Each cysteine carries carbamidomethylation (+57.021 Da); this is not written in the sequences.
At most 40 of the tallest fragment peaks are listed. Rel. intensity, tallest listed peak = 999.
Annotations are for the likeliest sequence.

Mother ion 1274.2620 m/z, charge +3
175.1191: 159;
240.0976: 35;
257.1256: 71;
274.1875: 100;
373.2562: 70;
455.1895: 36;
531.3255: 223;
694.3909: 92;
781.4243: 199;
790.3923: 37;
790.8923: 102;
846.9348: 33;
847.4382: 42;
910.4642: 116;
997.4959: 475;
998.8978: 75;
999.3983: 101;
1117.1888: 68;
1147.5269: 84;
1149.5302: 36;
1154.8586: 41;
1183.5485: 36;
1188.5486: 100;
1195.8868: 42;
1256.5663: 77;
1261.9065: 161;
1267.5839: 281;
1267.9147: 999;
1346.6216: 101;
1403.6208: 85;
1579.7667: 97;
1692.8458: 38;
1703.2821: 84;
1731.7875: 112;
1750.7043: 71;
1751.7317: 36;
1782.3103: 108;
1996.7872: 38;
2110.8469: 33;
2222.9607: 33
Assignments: y1 (175.12); y2 (274.19); y3 (373.26); y5 (531.33); y6 (694.39); y7 (781.42); y8 (910.46); y9 (997.50)
Peptide: RTSKTDSTIRTENEQACEDMDILKSESYGTVVR at M+1 (confidence 55%); or RTSKTDSTIRTENEQ(deam)ACEDMDILKSESYGTVVR (confidence 20%); or RTSKTDSTIRTEN(deam)EQACEDMDILKSESYGTVVR (confidence 15%)
Precursor neutral mass: 3819.764 Da (M+1 peak)

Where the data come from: Species: Homo sapiens. Sample details: strain: U2OS; material: cells; method: Q Exactive HF; fraction: F2. The data were collected using HCD fragmentation.